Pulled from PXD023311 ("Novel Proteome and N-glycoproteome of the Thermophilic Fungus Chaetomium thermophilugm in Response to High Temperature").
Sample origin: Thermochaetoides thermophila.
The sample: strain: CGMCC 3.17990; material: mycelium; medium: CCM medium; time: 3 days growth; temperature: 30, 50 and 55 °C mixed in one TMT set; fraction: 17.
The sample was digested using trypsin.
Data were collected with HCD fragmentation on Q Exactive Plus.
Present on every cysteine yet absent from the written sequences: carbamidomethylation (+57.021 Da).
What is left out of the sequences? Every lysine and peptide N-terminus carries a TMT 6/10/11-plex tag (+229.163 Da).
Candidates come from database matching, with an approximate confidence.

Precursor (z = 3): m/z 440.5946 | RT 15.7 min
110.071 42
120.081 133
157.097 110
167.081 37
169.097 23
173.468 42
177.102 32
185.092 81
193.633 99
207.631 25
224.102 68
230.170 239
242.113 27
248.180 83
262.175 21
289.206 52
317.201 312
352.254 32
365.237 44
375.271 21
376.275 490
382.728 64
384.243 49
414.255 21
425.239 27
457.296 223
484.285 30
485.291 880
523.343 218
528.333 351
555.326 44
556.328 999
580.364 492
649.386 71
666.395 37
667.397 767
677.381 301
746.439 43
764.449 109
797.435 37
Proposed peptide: SPAAPSGFK, probability 99%
PTMs: only the fixed ones; Formula: C55[13C]8H100N12[15N]2O16; Calculated mass: 1318.7651 Da; Explained intensity: 87%; Backbone bonds with an ion: 8 of 8; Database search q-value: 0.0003; Protein's organism: Chaetomium thermophilum; Residues the ladder does not order: none
Peak labels: b4 556.328, b3 485.291, y4 667.397, y3 580.364, y1 376.275, a4 528.333, b1 317.201, intact tag 230.170, a3 457.296, y2 523.343, imm. F 120.081, int. PS-CO 157.097, y5 764.449, int. PS 185.092, y4-H2O 649.386, int. PSG-H2O 224.102, y5++ 382.728, a1 289.206, y5-H2O 746.439, int. PS-H2O 167.081, b7 797.435, int. PSG 242.113, int. PA 169.097, b2 414.255, y2++ 262.175